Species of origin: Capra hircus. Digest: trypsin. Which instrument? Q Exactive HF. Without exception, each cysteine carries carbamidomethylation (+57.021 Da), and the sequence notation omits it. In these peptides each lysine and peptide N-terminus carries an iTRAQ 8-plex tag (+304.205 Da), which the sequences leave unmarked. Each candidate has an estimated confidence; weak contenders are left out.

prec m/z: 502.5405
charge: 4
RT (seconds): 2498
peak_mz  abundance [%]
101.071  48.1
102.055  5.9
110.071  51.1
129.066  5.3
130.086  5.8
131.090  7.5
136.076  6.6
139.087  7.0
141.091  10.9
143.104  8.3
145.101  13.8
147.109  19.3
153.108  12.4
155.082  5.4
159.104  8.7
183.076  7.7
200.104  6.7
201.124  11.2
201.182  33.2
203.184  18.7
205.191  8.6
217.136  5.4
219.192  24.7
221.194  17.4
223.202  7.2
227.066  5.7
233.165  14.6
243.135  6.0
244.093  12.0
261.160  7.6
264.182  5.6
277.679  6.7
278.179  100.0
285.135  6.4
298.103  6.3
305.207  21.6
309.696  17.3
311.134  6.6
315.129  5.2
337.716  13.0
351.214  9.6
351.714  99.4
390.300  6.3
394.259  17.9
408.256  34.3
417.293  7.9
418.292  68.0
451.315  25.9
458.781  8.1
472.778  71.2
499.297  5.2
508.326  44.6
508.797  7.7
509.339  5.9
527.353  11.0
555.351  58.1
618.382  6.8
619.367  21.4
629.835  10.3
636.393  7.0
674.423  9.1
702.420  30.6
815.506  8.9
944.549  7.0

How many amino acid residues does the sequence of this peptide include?
It has 12 residues.

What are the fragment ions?
| m/z | ion |
|---|---|
| 451.315 | y1 +K |
| 636.393 | y3 +QG |
| 418.292 | b1 +I |
| 555.351 | b2 +H |
| 278.179 | b2^2 |
| 702.420 | b3 +F |
| 351.714 | b3^2 |
| 815.506 | b4 +I |
| 408.256 | b4^2 |
| 944.549 | b5 +E |
| 472.778 | b5^2 |
| 629.835 | b8^2 +AQD |
| 618.382 | y3-18 |
| 619.367 | y3-17 |
| 390.300 | a1 |
| 527.353 | a2 |
| 674.423 | a3 |
| 200.104 | internal AQ |
| 233.165 | internal FI-28 |
| 243.135 | internal IE |
| 244.093 | internal QD |
| 261.160 | internal FI |
| 285.135 | internal HF |
| 315.129 | internal AQD |
| 101.071 | immonium Q |
| 102.055 | immonium E |
| 110.071 | immonium H |

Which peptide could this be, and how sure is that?
IHFIEAQDLQGK
Probability correct: 0.99

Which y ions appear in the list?
y1 and y3.

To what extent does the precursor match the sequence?
Error -4.0 ppm vs. calculated m/z 502.5425.

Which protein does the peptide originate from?
Extended synaptotagmin 2 (A0A8C2P7N6), residues 313 to 324; it is shared, with other genes numbering 2.